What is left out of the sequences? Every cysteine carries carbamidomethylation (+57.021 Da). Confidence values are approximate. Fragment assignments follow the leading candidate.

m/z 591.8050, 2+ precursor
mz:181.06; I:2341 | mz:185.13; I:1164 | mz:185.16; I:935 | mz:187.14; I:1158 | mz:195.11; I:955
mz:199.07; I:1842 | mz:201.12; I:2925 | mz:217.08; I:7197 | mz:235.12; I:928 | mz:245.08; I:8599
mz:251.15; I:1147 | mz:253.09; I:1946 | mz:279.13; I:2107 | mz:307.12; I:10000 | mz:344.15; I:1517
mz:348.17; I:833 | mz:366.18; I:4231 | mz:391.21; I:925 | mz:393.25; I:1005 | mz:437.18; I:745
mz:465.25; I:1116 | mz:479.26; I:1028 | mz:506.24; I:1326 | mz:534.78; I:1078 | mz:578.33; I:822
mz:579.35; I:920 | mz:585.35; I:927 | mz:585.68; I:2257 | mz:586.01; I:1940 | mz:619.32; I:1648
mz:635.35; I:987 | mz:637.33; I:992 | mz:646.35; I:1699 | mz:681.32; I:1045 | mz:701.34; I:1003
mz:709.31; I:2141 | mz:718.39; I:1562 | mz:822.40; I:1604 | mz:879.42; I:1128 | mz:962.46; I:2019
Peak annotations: 245.08 b2 +DE; 344.15 b3 +V; 709.31 b6 +IDH; 822.40 b7 +L; 879.42 b8 +G; 185.13 y2-H2O; 962.46 b9-H2O; 217.08 a2; 681.32 a6; 366.18 int. IDH; 465.25 int. VIDH; 479.26 int. IDHL
Hits:
- DEVIDHLGTIA (prob. 0.99)
Modified residues: none
Elemental formula: C51H83N13O19
Calculated monoisotopic mass: 1181.5928 Da
Precursor error: +2.2 ppm
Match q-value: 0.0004
Precursor neutral mass: 1181.595 Da
Order not fixed by the main ion series: D1-E2, I4-H6, T9-A11

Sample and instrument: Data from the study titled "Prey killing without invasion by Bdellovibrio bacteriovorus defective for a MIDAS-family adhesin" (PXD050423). Proteomics of empty E. coli prey bdelloplasts left after predation by a Bdellovibrio bacteriovorus mutant lacking the MIDAS adhesin gene bd0875. The aim was to show that predator proteins secreted during failed invasion remain in the dead prey. A single enriched sample was analysed. Sample details: organism: Escherichia coli prey with Bdellovibrio bacteriovorus predator; strain: B. bacteriovorus HD100 Δbd0875 on E. coli S17-1; material: empty bdelloplasts enriched by Percoll gradient; genotype: predator deletion of bd0875 (MIDAS adhesin). The digest was prepared with trypsin. These are HCD spectra acquired on Q Exactive.